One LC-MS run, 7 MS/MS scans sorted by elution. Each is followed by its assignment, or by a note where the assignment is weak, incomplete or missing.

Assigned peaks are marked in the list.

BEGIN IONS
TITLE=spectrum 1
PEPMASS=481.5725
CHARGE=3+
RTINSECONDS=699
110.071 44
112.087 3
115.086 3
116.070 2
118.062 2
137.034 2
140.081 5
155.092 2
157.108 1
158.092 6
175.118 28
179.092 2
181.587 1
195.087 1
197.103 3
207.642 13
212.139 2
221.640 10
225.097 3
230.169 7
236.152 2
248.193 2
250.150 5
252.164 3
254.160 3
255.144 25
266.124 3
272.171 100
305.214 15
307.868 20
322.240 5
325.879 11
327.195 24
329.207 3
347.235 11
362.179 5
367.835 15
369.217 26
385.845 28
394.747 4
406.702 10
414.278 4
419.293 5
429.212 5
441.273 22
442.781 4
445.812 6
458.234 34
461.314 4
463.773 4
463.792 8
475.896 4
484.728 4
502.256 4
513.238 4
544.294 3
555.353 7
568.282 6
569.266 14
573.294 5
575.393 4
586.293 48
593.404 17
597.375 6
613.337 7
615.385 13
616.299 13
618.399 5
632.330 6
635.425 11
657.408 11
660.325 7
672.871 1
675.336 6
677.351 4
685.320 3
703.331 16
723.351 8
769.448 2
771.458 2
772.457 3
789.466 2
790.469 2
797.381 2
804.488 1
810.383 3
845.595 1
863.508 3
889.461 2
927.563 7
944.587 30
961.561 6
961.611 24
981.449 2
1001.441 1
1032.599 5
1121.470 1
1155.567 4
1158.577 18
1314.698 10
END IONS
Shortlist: unassigned

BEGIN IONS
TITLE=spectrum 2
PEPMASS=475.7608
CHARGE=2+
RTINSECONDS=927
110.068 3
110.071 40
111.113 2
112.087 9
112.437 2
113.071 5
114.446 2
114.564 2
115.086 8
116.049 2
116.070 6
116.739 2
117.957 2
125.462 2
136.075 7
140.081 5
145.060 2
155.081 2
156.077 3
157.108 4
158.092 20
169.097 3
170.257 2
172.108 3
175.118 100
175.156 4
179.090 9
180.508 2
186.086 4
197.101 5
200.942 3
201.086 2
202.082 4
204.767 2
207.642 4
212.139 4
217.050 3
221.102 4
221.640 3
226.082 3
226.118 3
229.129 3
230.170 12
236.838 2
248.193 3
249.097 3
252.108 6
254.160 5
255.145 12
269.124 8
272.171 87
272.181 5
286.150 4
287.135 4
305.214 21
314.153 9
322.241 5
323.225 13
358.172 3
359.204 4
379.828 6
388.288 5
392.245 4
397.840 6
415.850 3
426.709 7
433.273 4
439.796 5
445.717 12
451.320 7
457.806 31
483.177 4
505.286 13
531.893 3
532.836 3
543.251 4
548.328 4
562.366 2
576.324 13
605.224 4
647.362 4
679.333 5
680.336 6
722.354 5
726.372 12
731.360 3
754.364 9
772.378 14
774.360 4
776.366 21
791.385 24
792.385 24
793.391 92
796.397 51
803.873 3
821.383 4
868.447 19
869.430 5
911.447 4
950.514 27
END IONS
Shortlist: unidentified

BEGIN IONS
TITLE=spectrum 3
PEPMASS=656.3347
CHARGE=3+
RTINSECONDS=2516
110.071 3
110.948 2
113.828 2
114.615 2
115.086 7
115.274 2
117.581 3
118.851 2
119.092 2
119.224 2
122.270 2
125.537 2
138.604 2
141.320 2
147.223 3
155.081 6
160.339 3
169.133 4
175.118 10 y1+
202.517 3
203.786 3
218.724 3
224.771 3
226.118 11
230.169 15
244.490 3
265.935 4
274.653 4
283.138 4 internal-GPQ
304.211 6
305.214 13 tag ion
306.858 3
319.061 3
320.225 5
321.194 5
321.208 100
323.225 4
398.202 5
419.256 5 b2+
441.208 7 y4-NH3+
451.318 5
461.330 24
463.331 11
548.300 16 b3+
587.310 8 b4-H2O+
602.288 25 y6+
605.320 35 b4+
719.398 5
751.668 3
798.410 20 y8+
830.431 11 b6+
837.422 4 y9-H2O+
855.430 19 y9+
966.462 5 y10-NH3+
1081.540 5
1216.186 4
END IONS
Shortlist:
1. (tmtpro)-GGEGPQGPQGPVGSPGER (0.90)
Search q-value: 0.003

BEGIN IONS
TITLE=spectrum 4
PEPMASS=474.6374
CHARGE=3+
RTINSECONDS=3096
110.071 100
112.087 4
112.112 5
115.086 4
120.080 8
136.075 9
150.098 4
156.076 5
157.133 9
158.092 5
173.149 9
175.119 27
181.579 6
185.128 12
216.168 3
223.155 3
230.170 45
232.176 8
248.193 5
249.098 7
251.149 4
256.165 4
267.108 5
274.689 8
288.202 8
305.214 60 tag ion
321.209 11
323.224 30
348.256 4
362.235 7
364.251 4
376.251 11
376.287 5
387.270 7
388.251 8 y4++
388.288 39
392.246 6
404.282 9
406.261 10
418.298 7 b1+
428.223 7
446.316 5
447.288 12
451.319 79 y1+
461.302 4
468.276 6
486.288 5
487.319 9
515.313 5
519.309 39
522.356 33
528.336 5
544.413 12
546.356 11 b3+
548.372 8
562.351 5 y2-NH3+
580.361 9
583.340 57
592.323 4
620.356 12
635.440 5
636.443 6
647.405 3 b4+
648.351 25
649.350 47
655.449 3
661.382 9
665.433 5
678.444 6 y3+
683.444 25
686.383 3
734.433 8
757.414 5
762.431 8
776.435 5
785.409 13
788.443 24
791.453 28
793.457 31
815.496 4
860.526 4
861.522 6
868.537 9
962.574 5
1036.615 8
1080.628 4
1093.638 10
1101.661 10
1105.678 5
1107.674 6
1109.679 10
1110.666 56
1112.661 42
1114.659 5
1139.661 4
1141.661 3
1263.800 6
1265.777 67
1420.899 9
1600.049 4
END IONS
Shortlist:
1. (tmtpro)-IGATPVQK(tmtpro) (0.55)
2. anything else (0.45)

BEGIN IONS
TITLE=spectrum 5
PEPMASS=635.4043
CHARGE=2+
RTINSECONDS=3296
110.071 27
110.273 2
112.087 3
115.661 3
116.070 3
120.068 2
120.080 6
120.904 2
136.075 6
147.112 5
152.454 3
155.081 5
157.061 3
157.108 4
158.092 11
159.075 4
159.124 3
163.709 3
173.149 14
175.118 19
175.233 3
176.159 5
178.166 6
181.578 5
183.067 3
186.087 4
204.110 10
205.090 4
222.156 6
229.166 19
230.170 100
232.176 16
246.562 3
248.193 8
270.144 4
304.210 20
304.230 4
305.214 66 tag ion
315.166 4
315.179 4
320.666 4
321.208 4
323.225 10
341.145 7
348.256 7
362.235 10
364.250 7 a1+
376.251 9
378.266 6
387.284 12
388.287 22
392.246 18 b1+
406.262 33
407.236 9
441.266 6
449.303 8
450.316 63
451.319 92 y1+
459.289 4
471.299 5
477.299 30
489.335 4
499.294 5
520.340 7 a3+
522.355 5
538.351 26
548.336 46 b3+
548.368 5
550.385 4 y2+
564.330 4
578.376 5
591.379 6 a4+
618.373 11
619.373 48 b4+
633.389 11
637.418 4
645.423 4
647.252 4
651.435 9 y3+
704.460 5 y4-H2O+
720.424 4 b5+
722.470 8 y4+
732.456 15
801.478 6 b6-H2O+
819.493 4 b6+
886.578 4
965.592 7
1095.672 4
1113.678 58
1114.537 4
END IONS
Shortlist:
1. (tmtpro)-SGVATVK(tmtpro) (0.50)
2. anything else (0.50)

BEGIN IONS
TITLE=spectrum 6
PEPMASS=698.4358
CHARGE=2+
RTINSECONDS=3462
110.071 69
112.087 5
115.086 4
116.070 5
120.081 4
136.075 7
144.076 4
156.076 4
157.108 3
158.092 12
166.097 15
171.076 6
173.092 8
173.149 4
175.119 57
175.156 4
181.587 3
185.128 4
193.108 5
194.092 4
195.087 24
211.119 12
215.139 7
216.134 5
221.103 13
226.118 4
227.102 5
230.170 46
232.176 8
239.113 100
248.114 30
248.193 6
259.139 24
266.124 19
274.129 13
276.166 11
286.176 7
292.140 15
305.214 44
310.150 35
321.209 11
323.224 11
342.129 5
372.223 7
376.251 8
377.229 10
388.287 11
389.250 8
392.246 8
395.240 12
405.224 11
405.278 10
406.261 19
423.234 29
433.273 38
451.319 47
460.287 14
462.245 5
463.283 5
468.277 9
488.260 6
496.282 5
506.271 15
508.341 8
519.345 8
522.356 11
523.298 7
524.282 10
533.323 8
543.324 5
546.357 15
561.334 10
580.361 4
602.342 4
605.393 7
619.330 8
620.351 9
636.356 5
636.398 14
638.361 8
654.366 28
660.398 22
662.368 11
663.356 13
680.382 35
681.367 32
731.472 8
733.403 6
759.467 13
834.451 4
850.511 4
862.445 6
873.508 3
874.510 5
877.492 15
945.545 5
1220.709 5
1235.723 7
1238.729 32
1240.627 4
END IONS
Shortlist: no confident match

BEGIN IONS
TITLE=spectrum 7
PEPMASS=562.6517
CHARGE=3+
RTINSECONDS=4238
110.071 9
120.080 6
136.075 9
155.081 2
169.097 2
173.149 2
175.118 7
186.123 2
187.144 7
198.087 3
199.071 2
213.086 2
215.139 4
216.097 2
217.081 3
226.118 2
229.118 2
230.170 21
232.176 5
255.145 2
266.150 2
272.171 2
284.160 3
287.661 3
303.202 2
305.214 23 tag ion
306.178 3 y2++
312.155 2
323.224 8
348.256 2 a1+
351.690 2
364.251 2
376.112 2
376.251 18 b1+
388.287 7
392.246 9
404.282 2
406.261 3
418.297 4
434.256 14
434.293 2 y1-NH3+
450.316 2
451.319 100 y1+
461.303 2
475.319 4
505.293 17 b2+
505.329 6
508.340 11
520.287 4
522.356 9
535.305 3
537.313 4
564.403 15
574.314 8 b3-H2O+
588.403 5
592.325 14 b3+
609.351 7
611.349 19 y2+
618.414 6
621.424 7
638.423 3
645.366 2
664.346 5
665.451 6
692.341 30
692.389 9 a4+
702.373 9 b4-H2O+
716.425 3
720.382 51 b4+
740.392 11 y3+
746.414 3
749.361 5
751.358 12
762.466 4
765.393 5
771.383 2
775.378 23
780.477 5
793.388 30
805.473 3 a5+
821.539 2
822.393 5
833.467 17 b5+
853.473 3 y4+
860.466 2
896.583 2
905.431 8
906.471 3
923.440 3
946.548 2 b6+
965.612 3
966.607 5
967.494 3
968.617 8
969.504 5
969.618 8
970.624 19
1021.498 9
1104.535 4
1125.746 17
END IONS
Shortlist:
1. (tmtpro)-AESQLLEC(cam)K(tmtpro) (0.98)
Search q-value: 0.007

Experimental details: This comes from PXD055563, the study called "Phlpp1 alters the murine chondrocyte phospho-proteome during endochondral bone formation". Origin (species): Mus musculus. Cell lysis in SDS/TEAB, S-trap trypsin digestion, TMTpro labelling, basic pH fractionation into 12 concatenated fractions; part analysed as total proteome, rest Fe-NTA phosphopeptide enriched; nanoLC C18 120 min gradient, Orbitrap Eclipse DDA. The sample: material: chondrocytes; extract: total protein (unenriched); fraction: 12. Digestion enzyme: trypsin.